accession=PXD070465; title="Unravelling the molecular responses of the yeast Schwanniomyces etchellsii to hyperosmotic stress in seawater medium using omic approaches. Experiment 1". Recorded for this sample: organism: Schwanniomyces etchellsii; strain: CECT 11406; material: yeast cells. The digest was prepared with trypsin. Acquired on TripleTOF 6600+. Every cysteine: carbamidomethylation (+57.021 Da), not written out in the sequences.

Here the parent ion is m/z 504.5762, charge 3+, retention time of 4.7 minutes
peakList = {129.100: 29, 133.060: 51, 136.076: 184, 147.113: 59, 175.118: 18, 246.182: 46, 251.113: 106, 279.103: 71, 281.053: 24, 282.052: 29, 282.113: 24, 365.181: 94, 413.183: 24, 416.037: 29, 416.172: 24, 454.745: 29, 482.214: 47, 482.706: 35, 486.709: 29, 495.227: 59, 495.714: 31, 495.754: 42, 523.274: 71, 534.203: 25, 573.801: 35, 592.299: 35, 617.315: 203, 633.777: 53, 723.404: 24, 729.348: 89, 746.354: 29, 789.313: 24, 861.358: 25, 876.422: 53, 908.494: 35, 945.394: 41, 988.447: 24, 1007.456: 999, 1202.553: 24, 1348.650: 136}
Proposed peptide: YDSTHGQYKGEVK
Match confidence: very strong
Mods: none
Molecular formula: C66H98N18O23
Monoisotopic mass: 1510.7052 Da
Mass error: +1.0 ppm
Intensity explained: 30%
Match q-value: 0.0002
Measured neutral mass: 1510.707 Da
Order not shown by the fragments: G6-Q7, Y8-E11
Matched peaks: y1 at 147.113, y2 at 246.182, y6 at 723.404, y8 at 908.494, y8++ at 454.745, y9++ at 523.274, y10++ at 573.801, y11++ at 617.315, y12 at 1348.650, b7 at 789.313, b11++ at 633.777, immonium Y at 136.076